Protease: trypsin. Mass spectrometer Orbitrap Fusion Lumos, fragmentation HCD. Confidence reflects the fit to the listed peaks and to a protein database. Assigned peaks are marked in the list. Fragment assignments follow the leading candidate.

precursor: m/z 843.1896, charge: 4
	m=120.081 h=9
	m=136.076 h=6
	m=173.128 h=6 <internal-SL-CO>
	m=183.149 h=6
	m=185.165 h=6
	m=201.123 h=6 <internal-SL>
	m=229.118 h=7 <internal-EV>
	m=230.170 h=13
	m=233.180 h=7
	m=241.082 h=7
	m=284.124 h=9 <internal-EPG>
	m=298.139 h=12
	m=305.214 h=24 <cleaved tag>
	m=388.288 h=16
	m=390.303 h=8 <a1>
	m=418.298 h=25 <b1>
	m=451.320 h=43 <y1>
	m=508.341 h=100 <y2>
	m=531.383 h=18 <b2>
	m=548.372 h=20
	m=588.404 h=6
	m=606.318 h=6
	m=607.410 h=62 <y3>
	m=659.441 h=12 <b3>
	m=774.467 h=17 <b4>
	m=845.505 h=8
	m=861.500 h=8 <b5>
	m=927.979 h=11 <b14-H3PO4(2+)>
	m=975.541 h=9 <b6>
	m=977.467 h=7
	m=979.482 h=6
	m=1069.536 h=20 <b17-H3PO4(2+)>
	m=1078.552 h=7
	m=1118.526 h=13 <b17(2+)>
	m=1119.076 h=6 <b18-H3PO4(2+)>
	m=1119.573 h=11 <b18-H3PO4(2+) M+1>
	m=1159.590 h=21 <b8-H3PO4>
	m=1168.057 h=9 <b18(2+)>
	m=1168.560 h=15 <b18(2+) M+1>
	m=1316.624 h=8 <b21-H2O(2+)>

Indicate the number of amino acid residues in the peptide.
Number of residues: 25.

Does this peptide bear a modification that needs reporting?
Affirmative: a TMTpro tag on the N-terminus, phosphorylation on S8 and a TMTpro tag on K25.

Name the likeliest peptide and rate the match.
* [+304.2071]-ILQDSNDS[+79.9663]PLAEREPGEVIDSLVGK[+304.2071] - firm

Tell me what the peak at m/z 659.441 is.
Ion: b3. m/z: 659.441. Corresponds to the first 3 residues (ILQ), charge 1+.